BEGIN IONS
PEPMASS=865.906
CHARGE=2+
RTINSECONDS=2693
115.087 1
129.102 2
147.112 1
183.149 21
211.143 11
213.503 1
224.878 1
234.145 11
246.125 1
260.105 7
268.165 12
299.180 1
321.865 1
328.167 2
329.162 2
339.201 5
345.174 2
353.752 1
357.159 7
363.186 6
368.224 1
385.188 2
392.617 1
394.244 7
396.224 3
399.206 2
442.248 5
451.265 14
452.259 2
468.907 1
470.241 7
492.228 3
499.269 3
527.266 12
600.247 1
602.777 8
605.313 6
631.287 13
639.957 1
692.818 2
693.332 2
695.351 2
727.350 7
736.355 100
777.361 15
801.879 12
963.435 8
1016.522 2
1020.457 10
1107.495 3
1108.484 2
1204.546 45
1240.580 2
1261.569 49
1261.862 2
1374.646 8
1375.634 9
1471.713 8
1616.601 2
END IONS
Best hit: AGMPLGPSGWGDLEESK
P(correct): 99%
Not ruled out: none found
Matched intensity: 86%
Backbone bonds with an ion: 14 of 16
Protein: Zinc transporter ZIP5 (SLC39A5, Q6ZMH5)
Residues: 108-124
Protein's organism: Homo sapiens
Measured neutral mass: 1729.797 Da
Residues whose order the peaks leave open: A1-G2, G11-D12
Fragment annotation: {"129.102": "y1-H2O", "147.112": "y1", "183.149": "internal-PL-CO", "211.143": "internal-PL", "234.145": "y2", "260.105": "b3", "268.165": "internal-PLG", "329.162": "a4", "345.174": "y3-H2O", "357.159": "b4", "363.186": "y3", "399.206": "internal-GMPL", "442.248": "a5", "470.241": "b5", "492.228": "y4", "499.269": "a6", "527.266": "b6", "602.777": "y11++", "605.313": "y5", "631.287": "y12++", "693.332": "b8-H2O", "727.350": "y14-H2O++", "736.355": "y14++", "777.361": "y7", "801.879": "y15++", "963.435": "y8", "1020.457": "y9", "1107.495": "y10", "1108.484": "b12-H2O", "1204.546": "y11", "1261.569": "y12", "1374.646": "y13", "1471.713": "y14"}

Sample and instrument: Origin (species): Homo sapiens. Fragmentation: HCD.